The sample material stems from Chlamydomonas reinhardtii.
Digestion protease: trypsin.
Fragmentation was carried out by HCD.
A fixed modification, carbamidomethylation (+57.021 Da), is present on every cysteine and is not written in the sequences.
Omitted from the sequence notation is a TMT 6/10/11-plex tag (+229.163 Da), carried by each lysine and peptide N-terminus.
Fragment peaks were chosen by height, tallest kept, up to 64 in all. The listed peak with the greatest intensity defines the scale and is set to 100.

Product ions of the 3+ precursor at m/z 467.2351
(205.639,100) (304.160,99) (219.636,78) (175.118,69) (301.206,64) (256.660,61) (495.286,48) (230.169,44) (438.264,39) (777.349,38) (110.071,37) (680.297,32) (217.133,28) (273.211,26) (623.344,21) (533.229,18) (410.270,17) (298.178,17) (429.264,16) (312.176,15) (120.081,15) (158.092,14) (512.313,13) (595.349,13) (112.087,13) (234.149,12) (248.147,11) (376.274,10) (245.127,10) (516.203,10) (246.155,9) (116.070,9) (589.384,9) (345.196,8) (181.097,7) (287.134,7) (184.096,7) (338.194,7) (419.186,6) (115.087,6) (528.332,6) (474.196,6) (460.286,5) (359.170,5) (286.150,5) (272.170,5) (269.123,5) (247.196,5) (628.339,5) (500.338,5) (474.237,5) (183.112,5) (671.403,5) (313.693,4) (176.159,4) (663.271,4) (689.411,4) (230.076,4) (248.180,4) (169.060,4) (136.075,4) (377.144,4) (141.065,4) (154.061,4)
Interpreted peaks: 175.118 (y1 +R), 304.160 (y2 +E), 419.186 (y3 +D), 533.229 (y4 +N), 680.297 (y5 +F), 777.349 (y6 +P), 301.206 (b1 +A), 438.264 (b2 +H), 219.636 (b2++), 495.286 (b3 +G), 248.147 (b3++), 623.344 (b4 +Q), 312.176 (b4++), 158.092 (y1-NH3), 286.150 (y2-H2O), 287.134 (y2-NH3), 516.203 (y4-NH3), 663.271 (y5-NH3), 273.211 (a1), 410.270 (a2), 595.349 (a4), 217.133 (int. PF-CO), 230.076 (int. ND), 245.127 (int. PF), 359.170 (int. PFN), 377.144 (int. FND), 474.196 (int. PFND), 110.071 (immonium H), 112.087 (immonium R-NH3), 120.081 (immonium F), 230.169 (whole tag)
Best hit: AHGQPFNDER (0.99)
Modifications: only the fixed ones
Elemental formula: C57[13C]4H91N18[15N]O19
Calculated mass: 1398.6843 Da
Mass error: -0.6 ppm
Share of listed intensity explained: 68%
Cleavages seen: 9 of 9
Protein's organism: Chlamydomonas reinhardtii
Neutral mass: 1398.683 Da